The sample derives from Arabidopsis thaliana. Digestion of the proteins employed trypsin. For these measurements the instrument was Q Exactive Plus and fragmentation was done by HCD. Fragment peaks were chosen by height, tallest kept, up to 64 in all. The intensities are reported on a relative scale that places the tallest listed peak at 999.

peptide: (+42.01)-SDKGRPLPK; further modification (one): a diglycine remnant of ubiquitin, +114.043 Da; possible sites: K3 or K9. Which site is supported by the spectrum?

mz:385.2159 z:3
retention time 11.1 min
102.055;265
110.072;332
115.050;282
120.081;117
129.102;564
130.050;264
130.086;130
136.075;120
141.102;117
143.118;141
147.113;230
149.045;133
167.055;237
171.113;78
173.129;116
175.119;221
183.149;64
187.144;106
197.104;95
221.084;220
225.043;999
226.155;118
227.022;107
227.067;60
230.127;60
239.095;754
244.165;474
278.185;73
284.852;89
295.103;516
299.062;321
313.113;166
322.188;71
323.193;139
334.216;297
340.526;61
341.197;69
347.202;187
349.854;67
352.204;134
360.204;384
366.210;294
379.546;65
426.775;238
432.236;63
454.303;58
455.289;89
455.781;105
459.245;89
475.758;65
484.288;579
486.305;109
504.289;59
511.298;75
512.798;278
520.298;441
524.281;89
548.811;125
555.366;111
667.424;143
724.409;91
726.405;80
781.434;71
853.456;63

The residue carrying it is K3: (+42.01)-SDK(+114.04)GRPLPK. For y1+ at 147.113, y2+ at 244.165 and y6++ at 334.216, K3 gives a match and placement on K9 gives none.

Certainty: secure
Peaks accounted for:
a1+ 102.055
y1-H2O+ 129.102
b1+ 130.050
y1-NH3+ 130.086
y1+ 147.113
y2-H2O+ 226.155
b2-H2O+ 227.067
y2+ 244.165
y6++ 334.216
y4+ 454.303
y7++ 455.289
y8-NH3++ 504.289
y8++ 512.798
y6+ 667.424